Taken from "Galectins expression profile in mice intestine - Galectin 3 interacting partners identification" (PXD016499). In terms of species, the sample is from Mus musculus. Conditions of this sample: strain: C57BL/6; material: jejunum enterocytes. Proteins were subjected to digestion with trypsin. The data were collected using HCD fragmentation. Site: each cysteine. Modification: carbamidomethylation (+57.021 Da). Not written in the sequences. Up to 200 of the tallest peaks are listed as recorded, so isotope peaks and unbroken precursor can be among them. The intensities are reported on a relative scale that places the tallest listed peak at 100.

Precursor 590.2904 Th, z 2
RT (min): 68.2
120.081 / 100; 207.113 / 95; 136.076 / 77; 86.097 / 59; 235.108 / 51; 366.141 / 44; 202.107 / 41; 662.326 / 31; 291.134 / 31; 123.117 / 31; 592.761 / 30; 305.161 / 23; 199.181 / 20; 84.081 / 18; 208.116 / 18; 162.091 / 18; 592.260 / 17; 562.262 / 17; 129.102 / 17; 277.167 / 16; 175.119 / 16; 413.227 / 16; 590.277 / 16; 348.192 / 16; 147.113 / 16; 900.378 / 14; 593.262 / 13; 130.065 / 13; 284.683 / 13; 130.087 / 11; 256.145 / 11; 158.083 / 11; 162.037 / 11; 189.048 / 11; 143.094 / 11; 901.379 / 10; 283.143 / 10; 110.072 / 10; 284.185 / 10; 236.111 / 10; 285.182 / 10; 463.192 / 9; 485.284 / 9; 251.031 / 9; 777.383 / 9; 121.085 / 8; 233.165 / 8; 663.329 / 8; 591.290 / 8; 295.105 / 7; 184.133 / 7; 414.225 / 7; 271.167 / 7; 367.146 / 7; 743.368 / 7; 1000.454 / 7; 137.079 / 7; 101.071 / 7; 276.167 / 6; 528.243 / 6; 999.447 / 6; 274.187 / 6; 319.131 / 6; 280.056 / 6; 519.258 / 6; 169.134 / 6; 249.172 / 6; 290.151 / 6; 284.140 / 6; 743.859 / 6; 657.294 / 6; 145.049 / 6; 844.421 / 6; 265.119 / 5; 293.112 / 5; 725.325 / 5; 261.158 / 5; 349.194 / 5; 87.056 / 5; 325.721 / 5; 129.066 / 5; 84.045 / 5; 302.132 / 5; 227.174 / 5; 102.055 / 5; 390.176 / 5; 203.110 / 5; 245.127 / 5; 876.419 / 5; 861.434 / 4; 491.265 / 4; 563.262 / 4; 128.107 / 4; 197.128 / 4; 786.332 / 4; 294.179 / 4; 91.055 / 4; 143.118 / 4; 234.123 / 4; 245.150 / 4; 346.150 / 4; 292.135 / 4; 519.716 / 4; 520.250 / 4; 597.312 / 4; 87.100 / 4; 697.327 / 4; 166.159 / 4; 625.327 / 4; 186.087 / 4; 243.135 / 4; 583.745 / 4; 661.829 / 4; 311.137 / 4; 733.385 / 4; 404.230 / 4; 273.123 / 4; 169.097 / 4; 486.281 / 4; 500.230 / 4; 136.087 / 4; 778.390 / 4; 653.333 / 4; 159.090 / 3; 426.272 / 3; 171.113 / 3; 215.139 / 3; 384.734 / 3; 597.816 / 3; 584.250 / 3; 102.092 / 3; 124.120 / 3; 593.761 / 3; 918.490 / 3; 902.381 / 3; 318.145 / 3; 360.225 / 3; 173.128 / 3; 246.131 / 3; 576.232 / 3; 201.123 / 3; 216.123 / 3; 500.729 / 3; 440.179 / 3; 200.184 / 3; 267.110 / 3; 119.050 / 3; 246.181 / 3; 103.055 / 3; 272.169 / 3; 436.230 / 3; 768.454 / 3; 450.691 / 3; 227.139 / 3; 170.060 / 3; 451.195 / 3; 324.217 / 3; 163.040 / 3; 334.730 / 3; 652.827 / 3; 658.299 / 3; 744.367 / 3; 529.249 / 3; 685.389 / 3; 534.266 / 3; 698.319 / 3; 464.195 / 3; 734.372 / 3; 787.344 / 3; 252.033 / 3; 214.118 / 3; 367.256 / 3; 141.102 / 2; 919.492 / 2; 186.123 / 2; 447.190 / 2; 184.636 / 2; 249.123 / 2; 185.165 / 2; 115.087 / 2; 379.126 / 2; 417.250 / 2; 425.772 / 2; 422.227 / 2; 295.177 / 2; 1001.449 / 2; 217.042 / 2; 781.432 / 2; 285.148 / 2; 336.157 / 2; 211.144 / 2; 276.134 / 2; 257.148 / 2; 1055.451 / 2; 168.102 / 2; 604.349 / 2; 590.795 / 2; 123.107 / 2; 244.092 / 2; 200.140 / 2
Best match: unknown
Measured neutral mass: 1178.566 Da